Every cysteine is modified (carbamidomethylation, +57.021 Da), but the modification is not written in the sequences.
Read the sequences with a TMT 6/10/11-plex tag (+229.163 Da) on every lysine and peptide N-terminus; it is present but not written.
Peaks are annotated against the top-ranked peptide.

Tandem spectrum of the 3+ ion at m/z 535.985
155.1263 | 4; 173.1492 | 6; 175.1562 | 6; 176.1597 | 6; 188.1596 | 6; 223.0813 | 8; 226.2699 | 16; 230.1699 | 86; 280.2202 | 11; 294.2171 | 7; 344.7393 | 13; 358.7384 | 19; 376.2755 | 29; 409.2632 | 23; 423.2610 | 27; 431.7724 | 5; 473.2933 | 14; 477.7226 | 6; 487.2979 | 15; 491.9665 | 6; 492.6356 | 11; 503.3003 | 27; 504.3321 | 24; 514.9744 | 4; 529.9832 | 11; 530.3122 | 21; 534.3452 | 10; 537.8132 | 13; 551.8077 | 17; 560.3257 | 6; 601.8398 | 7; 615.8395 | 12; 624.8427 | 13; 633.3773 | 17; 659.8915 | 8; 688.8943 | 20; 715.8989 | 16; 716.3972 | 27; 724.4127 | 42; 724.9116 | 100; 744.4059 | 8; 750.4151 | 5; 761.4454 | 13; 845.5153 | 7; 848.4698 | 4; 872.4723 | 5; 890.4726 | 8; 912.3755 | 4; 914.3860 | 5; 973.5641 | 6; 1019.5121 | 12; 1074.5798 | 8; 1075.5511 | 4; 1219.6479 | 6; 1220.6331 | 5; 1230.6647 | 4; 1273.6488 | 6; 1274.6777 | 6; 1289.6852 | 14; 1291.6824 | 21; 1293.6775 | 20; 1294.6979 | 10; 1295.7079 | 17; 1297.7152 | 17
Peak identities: 376.28 is y1 +K, 504.33 is y2 +Q, 633.38 is y3 +E, 761.45 is y4 +Q, 890.47 is y5 +E, 1019.51 is y6 +E, 294.22 is b1²⁺ +K, 358.74 is b2²⁺ +E, 845.52 is b3 +E, 423.26 is b3²⁺, 973.56 is b4 +Q, 487.30 is b4²⁺, 551.81 is b5²⁺ +E, 1230.66 is b6 +Q, 615.84 is b6²⁺, 744.41 is y4-NH3, 872.47 is y5-H2O, 529.98 is precursor-H2O³⁺, 530.31 is precursor-NH3³⁺, 230.17 is intact tag
Best match: KEEQEQK (very high, 99%)
Chemical formula: C61[13C]12H123N14[15N]3O22
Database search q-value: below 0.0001
Source protein: Ubiquitin carboxyl-terminal hydrolase 8 (USP8, P40818)
Stretches of unproven order: none

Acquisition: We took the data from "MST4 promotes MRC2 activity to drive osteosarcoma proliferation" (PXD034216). The sample was obtained from Homo sapiens. Sample details: strain: SaOS-2; material: osteosarcoma cells; tmt mix: MST4 overexpression and empty vector control, three replicates each. Cleavage enzyme: trypsin. Mass spectrometer: Orbitrap Fusion. Fragmentation method: HCD.